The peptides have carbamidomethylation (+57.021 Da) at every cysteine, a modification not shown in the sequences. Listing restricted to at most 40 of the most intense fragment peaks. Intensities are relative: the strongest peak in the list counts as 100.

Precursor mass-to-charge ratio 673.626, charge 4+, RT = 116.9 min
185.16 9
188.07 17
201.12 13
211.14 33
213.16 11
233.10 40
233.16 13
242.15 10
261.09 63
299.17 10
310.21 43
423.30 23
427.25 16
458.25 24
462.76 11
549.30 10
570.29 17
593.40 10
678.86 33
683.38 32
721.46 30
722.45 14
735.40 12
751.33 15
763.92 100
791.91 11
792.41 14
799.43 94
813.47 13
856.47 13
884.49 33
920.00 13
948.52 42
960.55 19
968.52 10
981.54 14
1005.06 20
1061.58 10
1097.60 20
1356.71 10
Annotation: 458.25 [y3] | 813.47 [y6] | 960.55 [y7] | 1097.60 [y8] | 549.30 [y8(2+)] | 1356.71 [y11] | 678.86 [y11(2+)] | 735.40 [y12(2+)] | 763.92 [y13(2+)] | 799.43 [y14(2+)] | 884.49 [y16(2+)] | 920.00 [y17(2+)] | 948.52 [y18(2+)] | 1005.06 [y19(2+)] | 261.09 [b2] | 570.29 [b5] | 683.38 [b6] | 981.54 [b10] | 233.10 [a2] | 185.16 [internal IV-28] | 201.12 [internal LS] | 211.14 [internal PI] | 213.16 [internal IV] | 242.15 [internal LGA] | 299.17 [internal LGAG] | 310.21 [internal PIV] | 423.30 [internal PIVI] | 593.40 [internal PIVILG]
Putative IDs: {"MEPIVILGAGLAGLSTAHFLNKPWR": 0.99}
Mods: none
Molecular formula: C125H199N33O31S
Explained intensity: 82%
Bond coverage: 15 of 24
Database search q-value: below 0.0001
Protein match: Amine oxidase domain-containing protein (MXAN_1943, Q1DAZ2)
Taxon: Myxococcus xanthus
Order not fixed by the main ion series: M1-E2, P3-V5, S15-A17, L20-K22, P23-R25

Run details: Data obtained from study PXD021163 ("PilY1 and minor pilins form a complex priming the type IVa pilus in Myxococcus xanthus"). This one is from Myxococcus xanthus DK 1622. The sample: strain: DK1622 derivative. Enzyme used for proteolysis: trypsin. The peptides were measured on Q Exactive.